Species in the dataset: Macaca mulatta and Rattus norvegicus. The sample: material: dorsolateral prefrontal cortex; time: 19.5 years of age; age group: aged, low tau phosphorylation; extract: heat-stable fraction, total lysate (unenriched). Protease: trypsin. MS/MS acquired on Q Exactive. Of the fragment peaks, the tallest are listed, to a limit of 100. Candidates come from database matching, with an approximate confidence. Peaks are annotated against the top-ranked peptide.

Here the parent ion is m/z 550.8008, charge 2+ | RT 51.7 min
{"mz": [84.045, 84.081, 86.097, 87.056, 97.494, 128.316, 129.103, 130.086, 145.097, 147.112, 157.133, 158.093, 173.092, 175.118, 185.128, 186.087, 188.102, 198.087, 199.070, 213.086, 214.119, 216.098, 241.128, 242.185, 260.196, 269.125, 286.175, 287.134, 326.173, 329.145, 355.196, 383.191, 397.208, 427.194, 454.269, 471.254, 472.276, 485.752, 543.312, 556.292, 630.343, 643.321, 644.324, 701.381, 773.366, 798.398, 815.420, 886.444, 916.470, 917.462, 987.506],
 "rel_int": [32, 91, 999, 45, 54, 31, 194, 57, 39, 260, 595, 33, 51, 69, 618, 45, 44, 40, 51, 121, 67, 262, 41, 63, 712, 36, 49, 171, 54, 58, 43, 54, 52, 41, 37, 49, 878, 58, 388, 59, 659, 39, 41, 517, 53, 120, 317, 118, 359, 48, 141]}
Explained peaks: 147.11 y1, 260.20 y2, 472.28 y4, 543.31 y5, 630.34 y6, 701.38 y7, 815.42 y8, 916.47 y9, 987.51 y10, 185.13 b2, 286.18 b3, 471.25 b5, 129.10 y1-H2O, 130.09 y1-NH3, 242.19 y2-H2O, 454.27 y4-H2O, 798.40 y8-NH3, 383.19 b4-NH3, 157.13 a2, 145.10 internal AT-CO, 158.09 internal NA-CO, 173.09 internal AT, 186.09 internal NA, 188.10 internal TN-CO, 198.09 internal TN-H2O, 213.09 internal PD, 216.10 internal TN, 269.13 internal ATN-H2O, 287.13 internal ATN, 397.21 internal APDL, 84.08 immonium K-NH3, 86.10 immonium L/I, 87.06 immonium N
Proposed sequence: LATNASAPDLK, 99%
PTMs: none; Formula: C47H81N13O17; Calculated mass: 1099.5873 Da; Share of listed intensity explained: 89%; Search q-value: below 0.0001; Precursor neutral mass: 1099.587 Da; Order taken from the database: P8-D9